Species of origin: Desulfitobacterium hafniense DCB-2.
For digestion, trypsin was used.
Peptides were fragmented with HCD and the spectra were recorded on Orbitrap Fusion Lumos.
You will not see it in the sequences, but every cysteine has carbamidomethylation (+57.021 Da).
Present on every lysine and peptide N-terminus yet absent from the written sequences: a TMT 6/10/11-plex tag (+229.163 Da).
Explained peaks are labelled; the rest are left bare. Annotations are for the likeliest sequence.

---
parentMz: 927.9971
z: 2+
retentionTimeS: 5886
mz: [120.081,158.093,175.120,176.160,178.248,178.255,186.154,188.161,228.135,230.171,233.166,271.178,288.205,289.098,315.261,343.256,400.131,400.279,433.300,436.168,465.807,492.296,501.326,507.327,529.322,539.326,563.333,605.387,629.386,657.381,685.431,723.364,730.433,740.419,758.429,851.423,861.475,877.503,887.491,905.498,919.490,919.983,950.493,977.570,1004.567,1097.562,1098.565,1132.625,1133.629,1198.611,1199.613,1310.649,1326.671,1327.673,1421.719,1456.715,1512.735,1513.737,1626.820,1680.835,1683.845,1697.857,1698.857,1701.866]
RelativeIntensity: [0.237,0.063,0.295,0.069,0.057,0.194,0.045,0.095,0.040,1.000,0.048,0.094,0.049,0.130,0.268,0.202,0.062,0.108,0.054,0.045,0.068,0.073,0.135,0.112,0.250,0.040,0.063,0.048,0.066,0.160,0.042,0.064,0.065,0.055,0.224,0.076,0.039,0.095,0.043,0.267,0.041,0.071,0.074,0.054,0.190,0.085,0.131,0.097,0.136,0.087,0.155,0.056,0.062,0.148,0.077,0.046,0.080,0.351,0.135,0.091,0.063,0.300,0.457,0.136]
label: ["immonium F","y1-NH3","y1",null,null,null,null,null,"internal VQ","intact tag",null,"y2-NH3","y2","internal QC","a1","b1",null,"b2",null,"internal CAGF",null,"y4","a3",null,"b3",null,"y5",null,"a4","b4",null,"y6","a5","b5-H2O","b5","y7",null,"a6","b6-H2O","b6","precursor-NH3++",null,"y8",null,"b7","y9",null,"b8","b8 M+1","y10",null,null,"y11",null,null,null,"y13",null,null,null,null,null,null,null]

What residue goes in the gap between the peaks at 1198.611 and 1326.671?
Difference 128.060, in line with glutamine (Q) (residue mass 128.059).

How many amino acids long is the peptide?
It has 14 residues.

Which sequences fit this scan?
LGEQTFVQCAGFIR, 99%